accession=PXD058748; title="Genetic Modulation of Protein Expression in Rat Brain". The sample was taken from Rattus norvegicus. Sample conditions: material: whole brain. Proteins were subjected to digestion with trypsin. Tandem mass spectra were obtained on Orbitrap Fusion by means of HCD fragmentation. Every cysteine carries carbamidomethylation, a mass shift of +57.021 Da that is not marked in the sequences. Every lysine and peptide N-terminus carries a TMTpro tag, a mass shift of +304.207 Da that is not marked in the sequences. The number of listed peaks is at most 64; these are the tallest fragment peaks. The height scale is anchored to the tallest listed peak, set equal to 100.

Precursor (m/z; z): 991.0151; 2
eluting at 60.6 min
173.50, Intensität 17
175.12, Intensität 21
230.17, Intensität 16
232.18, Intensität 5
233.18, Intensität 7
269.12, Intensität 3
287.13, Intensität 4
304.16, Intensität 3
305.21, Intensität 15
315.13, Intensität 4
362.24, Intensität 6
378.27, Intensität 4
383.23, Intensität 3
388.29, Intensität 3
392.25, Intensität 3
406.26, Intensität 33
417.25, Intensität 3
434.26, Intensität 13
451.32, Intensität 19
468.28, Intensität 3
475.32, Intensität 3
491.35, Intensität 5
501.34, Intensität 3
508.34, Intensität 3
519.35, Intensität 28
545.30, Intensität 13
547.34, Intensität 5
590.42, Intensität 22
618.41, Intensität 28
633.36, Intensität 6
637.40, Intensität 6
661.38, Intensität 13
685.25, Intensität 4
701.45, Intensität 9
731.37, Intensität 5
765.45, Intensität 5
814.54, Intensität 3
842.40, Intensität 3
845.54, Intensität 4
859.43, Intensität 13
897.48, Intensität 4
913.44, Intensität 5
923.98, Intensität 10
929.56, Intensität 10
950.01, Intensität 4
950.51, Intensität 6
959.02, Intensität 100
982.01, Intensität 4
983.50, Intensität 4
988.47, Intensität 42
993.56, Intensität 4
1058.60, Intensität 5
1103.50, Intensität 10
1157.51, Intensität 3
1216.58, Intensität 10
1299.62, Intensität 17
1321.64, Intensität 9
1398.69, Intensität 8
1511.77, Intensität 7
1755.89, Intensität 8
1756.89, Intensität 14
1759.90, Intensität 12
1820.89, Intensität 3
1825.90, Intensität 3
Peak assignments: 175.12 (y1); 304.16 (y2); 417.25 (y3); 545.30 (y4); 731.37 (y6); 859.43 (y7); 988.47 (y8); 1103.50 (y9); 1216.58 (y10); 406.26 (b1); 519.35 (b2); 618.41 (b3); 765.45 (b4); 993.56 (b6); 287.13 (y2-NH3); 842.40 (y7-NH3); 1299.62 (y11-CH4SO); 1398.69 (y12-CH4SO); 1511.77 (y13-CH4SO); 501.34 (b2-H2O); 701.45 (b4-CH4SO); 814.54 (b5-CH4SO); 929.56 (b6-CH4SO); 1058.60 (b7-CH4SO); 378.27 (a1); 491.35 (a2); 590.42 (a3); 959.02 (parent-CH4SO^2); 982.01 (parent-H2O^2); 315.13 (internal EQG); 305.21 (intact tag)
Proposed peptide: TLVM[Oxidation]LDEQGEQLER
Match confidence: 99%
Modified residues: oxidation on M4
Elemental formula: C77[13C]7H142N20[15N]2O30S
Mass error: -0.1 ppm
Explained intensity: 66%
Backbone bonds with an ion: 12 of 13
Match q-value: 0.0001
From protein: Synaptosomal-associated protein 25 (Snap25, P60881)
Taxon: Rattus norvegicus
Observed mass: 1980.016 Da
Order not shown by the fragments: G9-E10